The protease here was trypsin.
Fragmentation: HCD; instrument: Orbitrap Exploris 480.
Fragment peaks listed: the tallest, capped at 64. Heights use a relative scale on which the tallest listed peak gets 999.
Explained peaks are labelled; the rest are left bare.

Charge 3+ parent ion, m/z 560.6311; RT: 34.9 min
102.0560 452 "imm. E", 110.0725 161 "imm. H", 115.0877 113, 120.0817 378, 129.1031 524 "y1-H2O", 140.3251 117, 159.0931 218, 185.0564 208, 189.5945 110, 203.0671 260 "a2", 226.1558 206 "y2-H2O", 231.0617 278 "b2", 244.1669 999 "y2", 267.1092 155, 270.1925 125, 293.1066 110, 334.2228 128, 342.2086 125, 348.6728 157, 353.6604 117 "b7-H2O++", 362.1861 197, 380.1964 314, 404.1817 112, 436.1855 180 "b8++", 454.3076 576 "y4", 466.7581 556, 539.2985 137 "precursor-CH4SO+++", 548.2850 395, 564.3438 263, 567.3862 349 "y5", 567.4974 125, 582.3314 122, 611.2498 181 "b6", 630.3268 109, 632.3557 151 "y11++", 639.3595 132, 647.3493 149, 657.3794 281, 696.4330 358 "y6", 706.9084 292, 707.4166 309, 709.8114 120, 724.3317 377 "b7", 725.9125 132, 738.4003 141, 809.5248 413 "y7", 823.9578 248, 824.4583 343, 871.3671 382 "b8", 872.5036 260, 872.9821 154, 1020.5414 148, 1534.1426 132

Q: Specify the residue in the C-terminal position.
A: It is lysine (K).

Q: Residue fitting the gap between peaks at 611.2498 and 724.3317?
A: The two peaks differ by 113.0819; this matches leucine or isoleucine (L/I), residue mass 113.0841.

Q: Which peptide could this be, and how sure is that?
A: DDSVHGIM(ox)IELPLPK (confident, 99%)

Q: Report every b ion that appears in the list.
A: b2, b6, b7 and b8.

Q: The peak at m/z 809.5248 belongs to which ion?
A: The ion y7 gives the peak at m/z 809.5248; it corresponds to the last 7 residues (IELPLPK), charge 1+.

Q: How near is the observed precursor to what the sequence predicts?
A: Expected m/z 560.6273; deviation +6.8 ppm.

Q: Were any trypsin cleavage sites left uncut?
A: Zero.